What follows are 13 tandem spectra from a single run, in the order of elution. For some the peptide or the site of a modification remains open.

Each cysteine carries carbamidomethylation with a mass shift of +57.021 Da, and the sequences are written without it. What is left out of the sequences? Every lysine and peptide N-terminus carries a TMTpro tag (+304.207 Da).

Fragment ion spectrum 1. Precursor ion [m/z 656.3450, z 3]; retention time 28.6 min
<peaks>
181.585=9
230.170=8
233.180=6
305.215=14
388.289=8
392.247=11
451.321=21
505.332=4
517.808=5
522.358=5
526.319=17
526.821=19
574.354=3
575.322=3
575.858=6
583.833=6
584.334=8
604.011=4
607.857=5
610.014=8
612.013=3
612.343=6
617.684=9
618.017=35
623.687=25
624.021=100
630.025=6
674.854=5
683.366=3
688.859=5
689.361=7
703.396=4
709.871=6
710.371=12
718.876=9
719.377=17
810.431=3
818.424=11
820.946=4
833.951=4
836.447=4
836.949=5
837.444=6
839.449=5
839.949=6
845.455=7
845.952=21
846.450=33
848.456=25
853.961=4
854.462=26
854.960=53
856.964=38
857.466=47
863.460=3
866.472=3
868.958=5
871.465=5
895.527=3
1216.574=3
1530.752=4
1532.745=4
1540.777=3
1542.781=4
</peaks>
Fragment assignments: 451.321 is y(1); 895.527 is y(5); 526.319 is y(6)++; 583.833 is y(7)++; 392.247 is b(1); 505.332 is b(2); 517.808 is y(6)-NH3++; 575.322 is y(7)-NH3++; 574.354 is b(3)-H3PO4; 703.396 is b(4)-H3PO4; 818.424 is b(5)-H3PO4; 709.871 is b(10)-H3PO4++; 623.687 is precursor-H3PO4+++; 305.215 is tag ion; 526.821 is y(6)++ 13C; 584.334 is y(7)++ 13C
Best candidate: SLS[Phospho]EDRSNSRK
Estimated probability: 0.99
Modifications: phosphorylation on S3
Error: +0.1 ppm
Protein: Serine/arginine-rich splicing factor 4 (PF3D7_1022400, Q8IJI0)

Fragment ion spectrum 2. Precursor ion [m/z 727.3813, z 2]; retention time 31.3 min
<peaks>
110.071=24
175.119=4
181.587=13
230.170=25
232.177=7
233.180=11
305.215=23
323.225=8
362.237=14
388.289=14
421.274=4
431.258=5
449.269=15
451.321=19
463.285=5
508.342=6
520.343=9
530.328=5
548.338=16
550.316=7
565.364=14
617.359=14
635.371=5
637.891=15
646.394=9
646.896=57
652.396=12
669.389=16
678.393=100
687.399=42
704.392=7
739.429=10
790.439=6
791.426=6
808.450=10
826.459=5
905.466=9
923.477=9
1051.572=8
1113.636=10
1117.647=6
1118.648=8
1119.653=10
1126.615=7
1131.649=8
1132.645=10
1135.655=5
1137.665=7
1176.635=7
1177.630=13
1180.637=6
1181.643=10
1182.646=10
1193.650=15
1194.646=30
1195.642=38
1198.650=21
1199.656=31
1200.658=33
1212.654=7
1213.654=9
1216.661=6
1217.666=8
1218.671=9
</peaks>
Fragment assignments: 451.321 is y(1); 565.364 is y(2); 652.396 is y(3); 739.429 is y(4); 362.237 is b(1); 449.269 is b(2); 548.338 is b(3); 635.371 is y(3)-NH3; 808.450 is y(5)-H3PO4; 431.258 is b(2)-H2O; 530.328 is b(3)-H2O; 617.359 is b(4)-H3PO4; 704.392 is b(5)-H3PO4; 791.426 is b(6)-H3PO4; 905.466 is b(7)-H3PO4; 421.274 is a(2); 520.343 is a(3); 678.393 is precursor-H3PO4++; 305.215 is tag ion
Best candidate: GSVS[Phospho]SSNK
Estimated probability: 0.85
Other contenders: GSVSS[Phospho]SNK (confidence 0.05); GS[Phospho]VSSSNK (confidence 0.05)
Too few site-determining ions to place the modification firmly.
Modifications: phosphorylation on S4
Error: +0.7 ppm
Protein: Peroxiredoxin (PF3D7_1027300, Q8IJD0)

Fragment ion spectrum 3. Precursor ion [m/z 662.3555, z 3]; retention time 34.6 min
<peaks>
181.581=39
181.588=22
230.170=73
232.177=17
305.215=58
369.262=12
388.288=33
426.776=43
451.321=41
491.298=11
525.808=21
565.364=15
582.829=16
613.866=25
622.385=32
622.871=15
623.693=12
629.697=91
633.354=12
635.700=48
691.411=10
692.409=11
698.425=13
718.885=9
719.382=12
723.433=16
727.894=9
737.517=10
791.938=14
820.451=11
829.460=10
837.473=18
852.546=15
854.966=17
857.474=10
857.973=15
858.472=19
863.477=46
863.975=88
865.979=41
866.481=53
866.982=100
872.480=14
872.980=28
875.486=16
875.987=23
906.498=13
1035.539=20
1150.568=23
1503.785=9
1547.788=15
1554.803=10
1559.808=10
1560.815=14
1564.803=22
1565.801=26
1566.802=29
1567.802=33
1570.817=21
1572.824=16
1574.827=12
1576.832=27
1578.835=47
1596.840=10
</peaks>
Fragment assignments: 451.321 is y(1); 565.364 is y(2); 622.385 is y(3); 723.433 is y(4); 837.473 is y(5); 737.517 is b(1); 369.262 is b(1)++; 852.546 is b(2); 426.776 is b(2)++; 491.298 is b(3)++; 820.451 is y(5)-NH3; 906.498 is y(6)-H3PO4; 1035.539 is y(7)-H3PO4; 1150.568 is y(8)-H3PO4; 525.808 is b(4)-H3PO4++; 582.829 is b(5)-H3PO4++; 633.354 is b(6)-H3PO4++; 718.885 is b(8)-H3PO4++; 629.697 is precursor-H3PO4+++; 305.215 is tag ion; 719.382 is b(8)-H3PO4++ 13C
Best candidate: KDES[Phospho]NTGNK
Estimated probability: 0.99
Modifications: phosphorylation on S4
Error: -0.1 ppm
Protein: Uncharacterized protein (PF3D7_0108300, Q8I259)

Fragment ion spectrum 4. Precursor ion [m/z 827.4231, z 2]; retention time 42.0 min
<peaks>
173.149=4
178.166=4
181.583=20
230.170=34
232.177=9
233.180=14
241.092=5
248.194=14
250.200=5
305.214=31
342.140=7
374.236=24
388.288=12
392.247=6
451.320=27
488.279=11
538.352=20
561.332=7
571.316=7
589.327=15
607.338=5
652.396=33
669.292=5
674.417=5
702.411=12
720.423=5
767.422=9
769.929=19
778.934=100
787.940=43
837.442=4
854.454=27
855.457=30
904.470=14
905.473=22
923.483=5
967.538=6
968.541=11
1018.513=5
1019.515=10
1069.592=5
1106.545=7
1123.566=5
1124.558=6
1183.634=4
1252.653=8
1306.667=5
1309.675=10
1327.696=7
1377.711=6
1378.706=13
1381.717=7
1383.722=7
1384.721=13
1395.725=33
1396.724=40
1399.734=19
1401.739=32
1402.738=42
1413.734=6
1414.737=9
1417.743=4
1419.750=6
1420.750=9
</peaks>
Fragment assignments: 451.320 is y(1); 538.352 is y(2); 652.396 is y(3); 767.422 is y(4); 854.454 is y(5); 967.538 is y(6); 488.279 is b(2)-H3PO4; 589.327 is b(3)-H3PO4; 669.292 is b(3)-H2O; 702.411 is b(4)-H3PO4; 904.470 is b(6)-H3PO4; 1018.513 is b(7)-H3PO4; 305.214 is tag ion; 855.457 is y(5) 13C
Best candidate: S[Phospho]NTISDNSK
Estimated probability: 0.70
Other contenders: SNT[Phospho]ISDNSK (confidence 0.25)
Too few site-determining ions to place the modification firmly.
Protein: WD repeat-containing protein, putative (PF3D7_1138800, Q8IHX6)

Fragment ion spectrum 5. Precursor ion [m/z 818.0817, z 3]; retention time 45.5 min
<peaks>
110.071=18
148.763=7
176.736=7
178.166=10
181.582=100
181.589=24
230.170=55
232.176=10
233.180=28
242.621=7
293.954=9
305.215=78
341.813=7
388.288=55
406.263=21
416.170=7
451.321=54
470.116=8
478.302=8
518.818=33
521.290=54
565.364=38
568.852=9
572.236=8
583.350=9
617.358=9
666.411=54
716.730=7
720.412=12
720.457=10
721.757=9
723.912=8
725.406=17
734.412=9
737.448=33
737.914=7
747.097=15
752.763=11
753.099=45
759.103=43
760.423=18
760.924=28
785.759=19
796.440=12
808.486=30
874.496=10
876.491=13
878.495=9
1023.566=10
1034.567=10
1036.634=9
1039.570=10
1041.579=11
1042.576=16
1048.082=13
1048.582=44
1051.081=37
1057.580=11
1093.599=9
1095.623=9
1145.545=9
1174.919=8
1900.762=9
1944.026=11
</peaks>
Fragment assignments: 451.321 is y(1); 565.364 is y(2); 666.411 is y(3); 737.448 is y(4); 808.486 is y(5); 406.263 is b(1); 521.290 is b(2); 1036.634 is b(4)-H3PO4; 518.818 is b(4)-H3PO4++; 305.215 is tag ion
Best candidate: TDKT[Phospho]GAS[Phospho]TNAATNK
Estimated probability: 0.90
Other contenders: TDKT[Phospho]GAST[Phospho]NAATNK (confidence 0.10)
Too few site-determining ions to place the modification firmly.
Modifications: phosphorylation on T4 and phosphorylation on S7
Error: +0.1 ppm
Protein: Knob-associated histidine-rich protein (PF3D7_0202000, Q9TY99)

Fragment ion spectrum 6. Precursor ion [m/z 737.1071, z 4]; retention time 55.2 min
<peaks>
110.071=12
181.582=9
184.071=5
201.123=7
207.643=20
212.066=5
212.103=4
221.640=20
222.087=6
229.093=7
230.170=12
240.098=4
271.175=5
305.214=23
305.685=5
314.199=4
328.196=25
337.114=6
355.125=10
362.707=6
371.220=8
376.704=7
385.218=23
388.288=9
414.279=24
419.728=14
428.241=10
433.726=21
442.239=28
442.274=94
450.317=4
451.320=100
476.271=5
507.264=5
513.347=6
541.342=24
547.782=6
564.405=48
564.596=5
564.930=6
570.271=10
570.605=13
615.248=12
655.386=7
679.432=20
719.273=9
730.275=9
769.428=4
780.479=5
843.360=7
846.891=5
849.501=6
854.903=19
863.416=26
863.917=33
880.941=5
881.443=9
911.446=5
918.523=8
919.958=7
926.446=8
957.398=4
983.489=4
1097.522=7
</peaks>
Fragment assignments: 451.320 is y(1); 564.405 is y(2); 679.432 is y(3); 780.479 is y(4); 442.274 is b(1); 221.640 is b(1)++; 541.342 is b(2); 271.175 is b(2)++; 655.386 is b(3); 328.196 is b(3)++; 769.428 is b(4); 385.218 is b(4)++; 442.239 is b(5)++; 863.416 is b(12)++; 919.958 is b(13)++; 849.501 is y(5)-H3PO4; 926.446 is y(13)-H3PO4++; 376.704 is b(4)-NH3++; 433.726 is b(5)-NH3++; 547.782 is b(7)-NH3++; 854.903 is b(12)-NH3++; 911.446 is b(13)-NH3++; 414.279 is a(1); 513.347 is a(2); 229.093 is int. NN; 110.071 is H immonium; 305.214 is tag ion; 863.917 is b(12)++ 13C
Best candidate: HVNNNLDNNRDDICS[Phospho]TDLK
Estimated probability: 0.95
Modifications: phosphorylation on S15
Error: -0.1 ppm
Protein: Uncharacterized protein (PF3D7_1121100, Q8IIF6)

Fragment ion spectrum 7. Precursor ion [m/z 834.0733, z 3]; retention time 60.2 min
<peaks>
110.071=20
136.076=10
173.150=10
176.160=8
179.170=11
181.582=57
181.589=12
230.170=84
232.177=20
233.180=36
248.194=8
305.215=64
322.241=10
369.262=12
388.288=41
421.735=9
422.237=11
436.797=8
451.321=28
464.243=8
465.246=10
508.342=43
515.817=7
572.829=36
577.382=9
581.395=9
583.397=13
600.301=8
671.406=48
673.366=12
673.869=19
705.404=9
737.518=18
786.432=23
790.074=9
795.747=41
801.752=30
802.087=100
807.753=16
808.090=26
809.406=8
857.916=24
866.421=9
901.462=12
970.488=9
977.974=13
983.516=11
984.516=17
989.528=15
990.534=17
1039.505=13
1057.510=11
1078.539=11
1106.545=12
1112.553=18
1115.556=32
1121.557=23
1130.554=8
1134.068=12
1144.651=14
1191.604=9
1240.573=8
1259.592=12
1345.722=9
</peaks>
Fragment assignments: 508.342 is y(2); 671.406 is y(3); 786.432 is y(4); 901.462 is y(5); 737.518 is b(1); 369.262 is b(1)++; 1144.651 is b(4); 572.829 is b(4)++; 1345.722 is b(6); 673.366 is b(6)++; 970.488 is y(6)-H3PO4; 1057.510 is y(7)-H3PO4; 866.421 is b(10)-H3PO4++; 136.076 is Y immonium; 305.215 is tag ion; 673.869 is b(6)++ 13C
Best candidate: KYEDSNSS[Phospho]DDYKG
Estimated probability: 0.75
Other contenders: KYEDSNS[Phospho]SDDYKG (confidence 0.20)
Too few site-determining ions to place the modification firmly.
Protein: PPPDE peptidase, putative (PF3D7_1006900, Q8IJX2)

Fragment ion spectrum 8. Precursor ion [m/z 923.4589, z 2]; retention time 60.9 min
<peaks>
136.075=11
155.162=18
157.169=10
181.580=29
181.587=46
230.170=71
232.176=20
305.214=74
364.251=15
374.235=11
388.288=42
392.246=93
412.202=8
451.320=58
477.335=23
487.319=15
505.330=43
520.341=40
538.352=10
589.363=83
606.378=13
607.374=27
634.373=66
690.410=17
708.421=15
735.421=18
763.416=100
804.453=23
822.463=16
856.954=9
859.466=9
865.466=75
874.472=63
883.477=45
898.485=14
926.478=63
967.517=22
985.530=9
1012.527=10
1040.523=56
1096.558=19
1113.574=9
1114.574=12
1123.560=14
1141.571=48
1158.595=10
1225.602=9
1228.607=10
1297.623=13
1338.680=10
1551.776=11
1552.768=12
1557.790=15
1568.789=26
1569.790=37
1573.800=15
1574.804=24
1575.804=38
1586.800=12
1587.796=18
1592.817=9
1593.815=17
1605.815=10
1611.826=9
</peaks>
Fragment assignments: 451.320 is y(1); 392.246 is b(1); 505.330 is b(2); 634.373 is b(3); 763.416 is b(4); 926.478 is b(5); 1040.523 is b(6); 1141.571 is b(7); 1228.607 is b(8); 520.341 is y(2)-H3PO4; 607.374 is y(3)-H3PO4; 708.421 is y(4)-H3PO4; 822.463 is y(5)-H3PO4; 985.530 is y(6)-H3PO4; 1114.574 is y(7)-H3PO4; 487.319 is b(2)-H2O; 1123.560 is b(7)-H2O; 1297.623 is b(9)-H3PO4; 364.251 is a(1); 477.335 is a(2); 606.378 is a(3); 735.421 is a(4); 898.485 is a(5); 1012.527 is a(6); 1113.574 is a(7); 874.472 is precursor-H3PO4++; 136.075 is Y immonium; 305.214 is tag ion
Best candidate: SIEEYNTSS[Phospho]K
Estimated probability: 0.95
Modifications: phosphorylation on S9
Error: -1.2 ppm
Protein: Putative E3 ubiquitin-protein ligase protein PFF1365c (PFF1365c, C6KTB7)

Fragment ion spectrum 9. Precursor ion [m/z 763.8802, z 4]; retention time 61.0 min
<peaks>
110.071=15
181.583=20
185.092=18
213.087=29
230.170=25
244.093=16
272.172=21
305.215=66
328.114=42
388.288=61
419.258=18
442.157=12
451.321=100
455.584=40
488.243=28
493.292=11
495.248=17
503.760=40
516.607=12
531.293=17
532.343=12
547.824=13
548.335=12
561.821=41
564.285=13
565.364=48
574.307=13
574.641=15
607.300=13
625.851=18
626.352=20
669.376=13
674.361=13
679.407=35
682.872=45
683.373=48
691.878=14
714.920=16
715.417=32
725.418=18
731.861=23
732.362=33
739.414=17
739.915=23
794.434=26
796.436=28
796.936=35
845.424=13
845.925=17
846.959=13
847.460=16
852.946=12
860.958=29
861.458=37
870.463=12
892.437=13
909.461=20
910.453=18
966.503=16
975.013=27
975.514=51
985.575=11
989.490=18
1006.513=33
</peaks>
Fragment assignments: 451.321 is y(1); 565.364 is y(2); 679.407 is y(3); 794.434 is y(4); 909.461 is y(5); 1006.513 is y(6); 503.760 is y(6)++; 419.258 is b(1); 532.343 is b(2); 731.861 is b(9)++; 488.243 is b(9)+++; 845.424 is b(11)++; 548.335 is y(2)-NH3; 892.437 is y(5)-NH3; 989.490 is y(6)-NH3; 495.248 is y(6)-NH3++; 985.575 is b(6)-H3PO4; 493.292 is b(6)-H3PO4++; 561.821 is b(7)-H3PO4++; 625.851 is b(8)-H3PO4++; 682.872 is b(9)-H3PO4++; 739.414 is b(10)-H3PO4++; 796.436 is b(11)-H3PO4++; 860.958 is b(12)-H3PO4++; 975.013 is b(14)-H3PO4++; 185.092 is int. DP-CO; 213.087 is int. DP; 244.093 is int. NE; 328.114 is int. DPD; 442.157 is int. PDDN; 110.071 is H immonium; 305.215 is tag ion; 626.352 is b(8)-H3PO4++ 13C; 683.373 is b(9)-H3PO4++ 13C; 732.362 is b(9)++ 13C; 739.915 is b(10)-H3PO4++ 13C; 796.936 is b(11)-H3PO4++ 13C; 845.925 is b(11)++ 13C; 861.458 is b(12)-H3PO4++ 13C; 975.514 is b(14)-H3PO4++ 13C
Best candidate: NLVRES[Phospho]HQNINEIDPDDNNK
Estimated probability: 0.99
Modifications: phosphorylation on S6
Error: +0.3 ppm
Protein: Putative E3 ubiquitin-protein ligase protein PFF1365c (PFF1365c, C6KTB7)

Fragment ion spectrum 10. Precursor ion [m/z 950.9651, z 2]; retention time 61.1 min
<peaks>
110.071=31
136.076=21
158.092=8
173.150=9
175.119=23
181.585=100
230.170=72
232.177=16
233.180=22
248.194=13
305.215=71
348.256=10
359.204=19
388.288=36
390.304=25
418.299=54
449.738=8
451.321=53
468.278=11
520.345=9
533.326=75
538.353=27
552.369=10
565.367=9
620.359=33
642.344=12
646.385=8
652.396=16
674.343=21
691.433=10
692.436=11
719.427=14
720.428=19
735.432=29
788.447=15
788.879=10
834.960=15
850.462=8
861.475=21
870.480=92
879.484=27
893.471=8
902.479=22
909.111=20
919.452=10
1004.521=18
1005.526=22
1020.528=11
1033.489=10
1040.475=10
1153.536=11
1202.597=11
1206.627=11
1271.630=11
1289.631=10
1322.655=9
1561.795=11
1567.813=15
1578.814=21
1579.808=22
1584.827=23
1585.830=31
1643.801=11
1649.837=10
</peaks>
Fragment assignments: 451.321 is y(1); 538.353 is y(2); 652.396 is y(3); 418.299 is b(1); 533.326 is b(2); 620.359 is b(3); 719.427 is b(4); 520.345 is y(2)-H2O; 735.432 is y(4)-CH4SO; 850.462 is y(5)-CH4SO; 788.447 is b(5)-H3PO4; 1004.521 is b(7)-H3PO4; 390.304 is a(1); 691.433 is a(4); 305.215 is tag ion
Best candidate: LDSVS[Phospho]TDM[Oxidation]NSK
Estimated probability: 0.80
Other contenders: LDSVST[Phospho]DM[Oxidation]NSK (confidence 0.20)
Too few site-determining ions to place the modification firmly.
Protein: AP2 domain transcription factor, putative (PF3D7_0613800, C6KSY0)

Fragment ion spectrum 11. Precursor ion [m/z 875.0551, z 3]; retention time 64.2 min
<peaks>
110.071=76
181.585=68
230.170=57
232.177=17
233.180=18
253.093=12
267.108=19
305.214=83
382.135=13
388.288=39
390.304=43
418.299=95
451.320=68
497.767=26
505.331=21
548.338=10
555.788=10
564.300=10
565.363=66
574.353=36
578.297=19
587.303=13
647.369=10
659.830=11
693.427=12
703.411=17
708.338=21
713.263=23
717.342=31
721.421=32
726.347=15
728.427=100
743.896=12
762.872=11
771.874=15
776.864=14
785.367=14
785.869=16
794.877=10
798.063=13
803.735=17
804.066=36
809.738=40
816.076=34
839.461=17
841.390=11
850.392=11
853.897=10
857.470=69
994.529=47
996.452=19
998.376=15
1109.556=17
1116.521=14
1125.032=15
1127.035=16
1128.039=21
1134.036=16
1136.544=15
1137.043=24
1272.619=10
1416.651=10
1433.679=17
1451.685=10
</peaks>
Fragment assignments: 451.320 is y(1); 565.363 is y(2); 728.427 is y(3); 857.470 is y(4); 994.529 is y(5); 497.767 is y(5)++; 1109.556 is y(6); 1272.619 is y(7); 418.299 is b(1); 505.331 is b(2); 548.338 is y(2)-NH3; 839.461 is y(4)-H2O; 785.367 is y(10)-H3PO4++; 853.897 is y(11)-H3PO4++; 574.353 is b(3)-H3PO4; 721.421 is b(4)-H3PO4; 390.304 is a(1); 253.093 is int. DH; 267.108 is int. HE; 382.135 is int. DHE; 110.071 is H immonium; 305.214 is tag ion; 785.869 is y(10)-H3PO4++ 13C
Best candidate: ISS[Phospho]FHS[Phospho]NNYDHEYNK
Estimated probability: 0.98
Modifications: phosphorylation on S3 and phosphorylation on S6
Error: -0.1 ppm
Protein: Uncharacterized protein (PF3D7_1312800, Q8IEJ4)

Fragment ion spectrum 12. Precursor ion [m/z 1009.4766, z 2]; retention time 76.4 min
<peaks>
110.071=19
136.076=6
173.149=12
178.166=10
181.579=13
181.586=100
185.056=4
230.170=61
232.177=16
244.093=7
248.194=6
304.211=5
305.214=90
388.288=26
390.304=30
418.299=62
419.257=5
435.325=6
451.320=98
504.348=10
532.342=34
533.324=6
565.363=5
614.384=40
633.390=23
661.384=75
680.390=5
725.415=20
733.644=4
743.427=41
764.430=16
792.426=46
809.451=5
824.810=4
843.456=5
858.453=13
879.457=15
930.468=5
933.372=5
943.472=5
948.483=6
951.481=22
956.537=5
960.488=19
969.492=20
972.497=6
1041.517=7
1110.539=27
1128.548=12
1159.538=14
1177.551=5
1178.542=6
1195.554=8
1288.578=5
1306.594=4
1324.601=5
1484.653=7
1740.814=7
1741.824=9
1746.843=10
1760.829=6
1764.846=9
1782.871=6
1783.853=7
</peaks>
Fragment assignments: 451.320 is y(1); 614.384 is y(2); 743.427 is y(3); 858.453 is y(4); 972.497 is y(5); 418.299 is b(1); 532.342 is b(2); 661.384 is b(3); 792.426 is b(4); 879.457 is b(5); 725.415 is y(3)-H2O; 1041.517 is y(6)-H3PO4; 1128.548 is y(7)-H3PO4; 948.483 is b(6)-H3PO4; 1177.551 is b(8)-H3PO4; 1306.594 is b(9)-H3PO4; 390.304 is a(1); 504.348 is a(2); 633.390 is a(3); 764.430 is a(4); 960.488 is precursor-H3PO4++; 244.093 is int. NE; 136.076 is Y immonium; 305.214 is tag ion
Best candidate: LNEMSS[Phospho]NDEYK
Estimated probability: 0.99
Modifications: phosphorylation on S6
Error: +1.3 ppm
Protein: SWIB/MDM2 domain-containing protein (PF3D7_0611400, C6KSV9)

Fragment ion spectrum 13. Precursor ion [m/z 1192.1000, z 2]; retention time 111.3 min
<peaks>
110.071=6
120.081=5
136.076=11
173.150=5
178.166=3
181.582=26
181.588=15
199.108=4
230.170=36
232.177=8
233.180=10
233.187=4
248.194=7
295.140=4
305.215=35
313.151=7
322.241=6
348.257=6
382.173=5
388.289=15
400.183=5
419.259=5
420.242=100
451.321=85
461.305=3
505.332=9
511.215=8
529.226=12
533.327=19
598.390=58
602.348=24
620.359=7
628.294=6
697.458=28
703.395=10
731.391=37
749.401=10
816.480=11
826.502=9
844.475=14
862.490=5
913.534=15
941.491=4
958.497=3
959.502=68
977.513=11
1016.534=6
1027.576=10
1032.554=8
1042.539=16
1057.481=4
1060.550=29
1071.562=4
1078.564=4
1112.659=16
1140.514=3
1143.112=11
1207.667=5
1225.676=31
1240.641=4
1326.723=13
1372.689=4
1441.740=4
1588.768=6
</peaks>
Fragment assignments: 451.321 is y(1); 598.390 is y(2); 697.458 is y(3); 826.502 is y(4); 913.534 is y(5); 1027.576 is y(6); 1225.676 is y(8); 1326.723 is y(9); 1441.740 is y(10); 420.242 is b(1); 533.327 is b(2); 1057.481 is b(6); 1207.667 is y(8)-H2O; 602.348 is b(3)-H3PO4; 731.391 is b(4)-H3PO4; 844.475 is b(5)-H3PO4; 959.502 is b(6)-H3PO4; 1060.550 is b(7)-H3PO4; 1140.514 is b(7)-H2O; 1372.689 is b(10)-H3PO4; 1588.768 is b(12)-H3PO4; 505.332 is a(2); 1143.112 is precursor-H3PO4++; 199.108 is int. TP; 295.140 is int. PTN-H2O; 313.151 is int. PTN; 400.183 is int. PTNS; 529.226 is int. PTNSE; 628.294 is int. PTNSEV; 120.081 is F immonium; 305.215 is tag ion
Best candidate: DIS[Phospho]ELDTPTNSEVFK
Estimated probability: 0.95
Modifications: phosphorylation on S3
Error: +0.1 ppm
Protein: Uncharacterized protein (PF3D7_1345400, A0A5K1K9F6)

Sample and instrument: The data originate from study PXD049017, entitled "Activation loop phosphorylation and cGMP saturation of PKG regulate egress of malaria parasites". Origin (species): Plasmodium falciparum 3D7. Conditions of this sample: strain: 3D7; material: schizonts; treatment: compound 2 for 2 h then washout for 15 min; extract: phosphopeptides (SMOAC TiO2 and Fe-NTA), high pH reversed-phase fraction; tmt mix: PKG-GFP control, pkg T695A and pkg T695E lines (rapamycin treated), 3 biological x 2 technical replicates; fraction: 4. Proteolytic enzyme: trypsin. Recorded with HCD fragmentation (instrument: Orbitrap Eclipse).